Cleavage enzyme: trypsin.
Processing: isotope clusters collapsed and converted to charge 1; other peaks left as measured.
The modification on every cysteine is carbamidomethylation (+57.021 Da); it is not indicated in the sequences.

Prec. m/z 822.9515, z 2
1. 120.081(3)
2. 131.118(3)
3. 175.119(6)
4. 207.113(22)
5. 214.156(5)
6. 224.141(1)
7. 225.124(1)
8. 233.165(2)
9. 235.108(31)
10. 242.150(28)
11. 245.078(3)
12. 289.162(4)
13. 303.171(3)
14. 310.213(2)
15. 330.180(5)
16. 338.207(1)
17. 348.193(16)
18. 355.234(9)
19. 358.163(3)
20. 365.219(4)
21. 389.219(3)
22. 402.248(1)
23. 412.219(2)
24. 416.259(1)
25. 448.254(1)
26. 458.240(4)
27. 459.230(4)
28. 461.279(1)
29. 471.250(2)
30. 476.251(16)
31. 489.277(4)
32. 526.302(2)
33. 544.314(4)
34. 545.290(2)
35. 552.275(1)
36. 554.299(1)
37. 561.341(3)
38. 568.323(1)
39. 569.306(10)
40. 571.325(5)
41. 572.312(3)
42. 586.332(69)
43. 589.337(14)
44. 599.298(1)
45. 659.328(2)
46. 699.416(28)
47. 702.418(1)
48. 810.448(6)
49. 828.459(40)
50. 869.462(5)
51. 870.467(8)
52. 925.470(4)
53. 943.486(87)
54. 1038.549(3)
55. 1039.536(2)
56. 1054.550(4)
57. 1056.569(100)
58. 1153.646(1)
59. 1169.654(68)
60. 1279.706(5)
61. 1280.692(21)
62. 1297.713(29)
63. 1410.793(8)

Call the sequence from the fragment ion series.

Precursor neutral mass is 1643.888 Da (m/z 822.9515, charge state 2+).

Reading the y ions from the C-terminus, with water plus a proton (19.018) as the start:
y1 175.119: +156.101 = R
y2 289.162: +114.043 = N
y3 402.248: +113.086 = L/I
y4 489.277: +87.029 = S
y5 586.332: +97.055 = P
y6 699.416: +113.084 = L/I
y7 828.459: +129.043 = E
y8 943.486: +115.027 = D
y9 1056.569: +113.083 = L/I
y10 1169.654: +113.085 = L/I
y11 1297.713: +128.059 = Q
y12 1410.793: +113.080 = L/I
Taking the last y ion from MH+ leaves 234.10 = perhaps A + Y, or F + S, or H + P (order unknown)

b series from the N-terminal end, starting value H+ (1.007):
b2 235.108: +234.101 = perhaps A + Y, or F + S, or H + P (order unknown)
b3 348.193: +113.085 = L/I
b4 476.251: +128.058 = Q
b5 589.337: +113.086 = L/I
b6 702.418: +113.081 = L/I

These singly charged ions give only part of the sequence: [234.101]LQLLDELPSLNR. L stands for leucine or isoleucine, which have the same mass.

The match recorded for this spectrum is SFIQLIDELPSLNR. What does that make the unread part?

234.101 = SF (calculated 234.100)
Its calculated mass is 1643.888 Da, and the precursor gives 1643.888.

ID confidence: confident, 99%
Assigned peaks:
1056.57 → y9+
943.49 → y8+
586.33 → y5+
1169.65 → y10+
828.46 → y7+
235.11 → b2+
1297.71 → y11+
699.42 → y6+
242.15 → internal-IQ
207.11 → a2+
1280.69 → y11-NH3+
476.25 → b4+
348.19 → b3+
589.34 → b5+
569.31 → y5-NH3+
355.23 → internal-IQL
1410.79 → y12+
175.12 → y1+
810.45 → y7-H2O+
1279.71 → y11-H2O+
571.33 → b5-H2O+
330.18 → b3-H2O+
214.16 → internal-IQ-CO
489.28 → y4+
458.24 → b4-H2O+
289.16 → y2+
925.47 → y8-H2O+
120.08 → F immonium
561.34 → a5+
358.16 → internal-IDE
572.31 → b5-NH3+
389.22 → internal-FIQ
245.08 → internal-DE
412.22 → internal-PSLN
1039.54 → y9-NH3+
402.25 → y3+
448.25 → a4+
568.32 → y5-H2O+
702.42 → b6+